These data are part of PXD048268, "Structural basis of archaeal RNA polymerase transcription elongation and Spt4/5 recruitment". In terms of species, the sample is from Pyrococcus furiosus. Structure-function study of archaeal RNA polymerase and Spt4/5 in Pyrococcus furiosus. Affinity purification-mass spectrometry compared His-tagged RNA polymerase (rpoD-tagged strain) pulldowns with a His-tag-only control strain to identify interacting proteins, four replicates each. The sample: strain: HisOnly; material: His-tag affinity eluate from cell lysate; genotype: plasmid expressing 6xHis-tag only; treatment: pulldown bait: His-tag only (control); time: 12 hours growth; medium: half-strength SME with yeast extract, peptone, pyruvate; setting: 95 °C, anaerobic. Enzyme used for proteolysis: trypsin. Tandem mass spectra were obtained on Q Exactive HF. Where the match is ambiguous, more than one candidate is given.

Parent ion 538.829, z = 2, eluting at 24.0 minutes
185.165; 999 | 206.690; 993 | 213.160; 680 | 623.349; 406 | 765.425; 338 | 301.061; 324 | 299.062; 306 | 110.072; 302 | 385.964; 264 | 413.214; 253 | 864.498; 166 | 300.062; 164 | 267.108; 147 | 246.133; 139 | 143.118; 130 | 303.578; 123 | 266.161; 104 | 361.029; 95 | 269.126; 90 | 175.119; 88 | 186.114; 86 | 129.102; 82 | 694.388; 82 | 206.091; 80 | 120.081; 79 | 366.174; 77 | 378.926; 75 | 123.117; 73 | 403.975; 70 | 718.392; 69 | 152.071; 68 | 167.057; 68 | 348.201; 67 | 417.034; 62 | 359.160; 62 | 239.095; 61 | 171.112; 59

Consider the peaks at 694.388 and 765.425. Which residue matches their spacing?
The gap equals 71.037 and corresponds to alanine (A), which has a residue mass of 71.037.

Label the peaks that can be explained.
y3 +HEK 413.214 | y5 +PL 623.349 | y6 +A 694.388 | y7 +A 765.425 | y8 +V 864.498 | b2 +VL 213.160 | y1-H2O 129.102 | a2 185.165 | internal VA-CO 143.118 | internal VA 171.112 | internal HE 267.108 | internal PLH 348.201 | immonium H 110.072

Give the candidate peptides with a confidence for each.
VLVAAPLHEK (99%)

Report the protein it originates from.
Phosphoglycerate dehydrogenase (PF1394, Q8U135), residues 3 to 12.

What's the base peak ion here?
Ion a2 is the peak at m/z 185.165: the first 2 residues (VL), charge 1+, minus CO.